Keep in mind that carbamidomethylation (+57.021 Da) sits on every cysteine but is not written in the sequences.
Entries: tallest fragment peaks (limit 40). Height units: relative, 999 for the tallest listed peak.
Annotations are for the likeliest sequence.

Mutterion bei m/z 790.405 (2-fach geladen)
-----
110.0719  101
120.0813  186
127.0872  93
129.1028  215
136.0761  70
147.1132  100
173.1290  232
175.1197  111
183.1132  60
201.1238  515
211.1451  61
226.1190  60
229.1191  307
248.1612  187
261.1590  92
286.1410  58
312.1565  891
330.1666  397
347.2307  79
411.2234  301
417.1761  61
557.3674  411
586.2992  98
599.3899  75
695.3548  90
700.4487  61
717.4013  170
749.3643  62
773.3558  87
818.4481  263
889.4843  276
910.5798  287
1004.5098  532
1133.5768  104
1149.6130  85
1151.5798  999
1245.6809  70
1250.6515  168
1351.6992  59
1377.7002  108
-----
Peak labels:
ion	m/z
y1	147.11
y2	248.16
y3	347.23
y5	557.37
y6	717.40
y7	818.45
y8	889.48
y9	1004.51
y10	1151.58
y11	1250.65
y12	1351.70
b2	229.12
b3	330.17
y1-H2O	129.10
y10-H2O	1133.58
b3-H2O	312.16
b4-H2O	411.22
a2	201.12
int PL	211.15
imm. F	120.08
Sequence: DLTVFDATCPLVTK, confident, 99%
Chemical formula: C70H114N16O23S; Calculated monoisotopic mass: 1578.7963 Da; Share of listed intensity explained: 76%; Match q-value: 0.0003; Neutral mass: 1578.795 Da

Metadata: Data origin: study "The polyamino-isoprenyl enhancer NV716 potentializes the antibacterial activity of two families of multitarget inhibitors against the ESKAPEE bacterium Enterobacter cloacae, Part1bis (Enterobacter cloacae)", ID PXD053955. Species of origin: Enterobacter cloacae. Experimental condition: strain: ATCC 23355; material: cell lysate; extract: streptavidin enrichment of click-labelled proteins. The proteins had been digested by trypsin. Which instrument? Q Exactive Plus. The software merged each recognised isotope cluster into one peak at charge 1.